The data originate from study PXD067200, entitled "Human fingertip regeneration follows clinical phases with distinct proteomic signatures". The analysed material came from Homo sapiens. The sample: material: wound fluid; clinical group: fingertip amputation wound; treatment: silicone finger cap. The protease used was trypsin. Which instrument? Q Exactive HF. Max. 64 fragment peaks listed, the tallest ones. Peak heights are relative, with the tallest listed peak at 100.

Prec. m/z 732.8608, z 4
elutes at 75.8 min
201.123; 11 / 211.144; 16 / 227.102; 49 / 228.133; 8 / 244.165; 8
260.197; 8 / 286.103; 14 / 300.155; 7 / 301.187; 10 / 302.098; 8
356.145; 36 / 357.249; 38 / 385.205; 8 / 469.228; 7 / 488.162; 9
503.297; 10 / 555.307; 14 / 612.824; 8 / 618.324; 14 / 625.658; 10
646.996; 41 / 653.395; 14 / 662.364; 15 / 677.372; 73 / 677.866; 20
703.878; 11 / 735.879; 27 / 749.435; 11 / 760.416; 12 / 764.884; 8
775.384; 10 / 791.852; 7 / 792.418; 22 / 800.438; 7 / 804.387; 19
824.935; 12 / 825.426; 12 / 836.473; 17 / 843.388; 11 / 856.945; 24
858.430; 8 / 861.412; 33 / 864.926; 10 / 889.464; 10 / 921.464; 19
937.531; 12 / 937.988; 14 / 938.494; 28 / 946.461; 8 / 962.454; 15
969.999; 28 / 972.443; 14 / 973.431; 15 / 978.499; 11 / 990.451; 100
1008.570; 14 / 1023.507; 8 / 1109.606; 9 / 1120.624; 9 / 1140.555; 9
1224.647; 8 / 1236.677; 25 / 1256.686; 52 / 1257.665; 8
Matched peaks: y2 at 260.197; y3 at 357.249; y6 at 653.395; y10 at 1224.647; y10(2+) at 612.824; y11(2+) at 662.364; y12(2+) at 735.879; y13(2+) at 792.418; y14(2+) at 856.945; y15(2+) at 921.464; y16(3+) at 646.996; b4 at 503.297; b5 at 618.324; b7 at 804.387; b8 at 861.412; b9 at 990.451; y12-64(2+) at 703.878; y13-64(2+) at 760.416; y15-64(2+) at 889.464; b9-18 at 972.443; b9-17 at 973.431; a9 at 962.454; internal PL at 211.144; internal EP at 227.102; internal LN at 228.133; internal N(+0.98)GE at 302.098; internal EPE at 356.145; internal PEEL at 469.228
Best candidate: KLNFN(+0.98)GEGEPEELM(+15.99)VDNWRPAQPLK
Match confidence: strong, 95%
Other possibilities: none found
PTMs: deamidation on N5 and oxidation on M14
Calculated monoisotopic mass: 2927.4124 Da
Precursor mass error: +0.6 ppm
Intensity explained: 53%
Source protein: Carbonic anhydrase 2 (CA2, P00918)
Location: 227-251
Residues the ladder does not order: K1-F4, G6-E7, D16-R19, P20-Q22, L24-K25